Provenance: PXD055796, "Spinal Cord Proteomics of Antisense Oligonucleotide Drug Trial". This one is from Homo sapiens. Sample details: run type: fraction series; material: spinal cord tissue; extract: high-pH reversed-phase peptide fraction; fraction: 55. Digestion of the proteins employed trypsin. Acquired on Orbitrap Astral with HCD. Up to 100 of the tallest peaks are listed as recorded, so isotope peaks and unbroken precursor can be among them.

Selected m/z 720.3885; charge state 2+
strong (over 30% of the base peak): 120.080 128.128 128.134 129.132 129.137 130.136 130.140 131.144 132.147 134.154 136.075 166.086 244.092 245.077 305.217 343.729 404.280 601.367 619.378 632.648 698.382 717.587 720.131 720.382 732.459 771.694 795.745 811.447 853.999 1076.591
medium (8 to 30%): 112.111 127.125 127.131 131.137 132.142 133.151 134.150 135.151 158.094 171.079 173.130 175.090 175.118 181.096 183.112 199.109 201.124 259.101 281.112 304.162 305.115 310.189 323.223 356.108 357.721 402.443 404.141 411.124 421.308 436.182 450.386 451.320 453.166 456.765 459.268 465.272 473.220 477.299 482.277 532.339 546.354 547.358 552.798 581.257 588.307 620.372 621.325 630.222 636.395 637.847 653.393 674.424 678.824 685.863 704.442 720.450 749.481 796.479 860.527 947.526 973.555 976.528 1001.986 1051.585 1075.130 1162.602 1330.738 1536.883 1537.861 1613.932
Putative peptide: (tmtpro)-VQSLQDEVAF (prob. 99%)
Mods: a TMTpro tag on the N-terminus | Chemical formula: C58[13C]7H103N13[15N]2O21 | Intensity explained: 37% | Cleavages seen: 6 of 9 | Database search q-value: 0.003 | Protein match: Neurofilament medium polypeptide (NEFM, P07197) | Location: 224-233 | Observed mass: 1438.762 Da | Peptide ends: one end was not made by the enzyme | Stretches of unproven order: D6-A9
Fragment assignments:
120.080	imm F
127.125	reporter ion
127.131	reporter ion
128.128	reporter ion
128.134	reporter ion
129.132	reporter ion
129.137	reporter ion
130.136	reporter ion
130.140	reporter ion
131.137	reporter ion
131.144	reporter ion
132.142	reporter ion
132.147	reporter ion
133.151	reporter ion
134.150	reporter ion
134.154	reporter ion
135.151	reporter ion
166.086	y1
404.280	b1
532.339	b2
601.367	b3-H2O
619.378	b3
732.459	b4
860.527	b5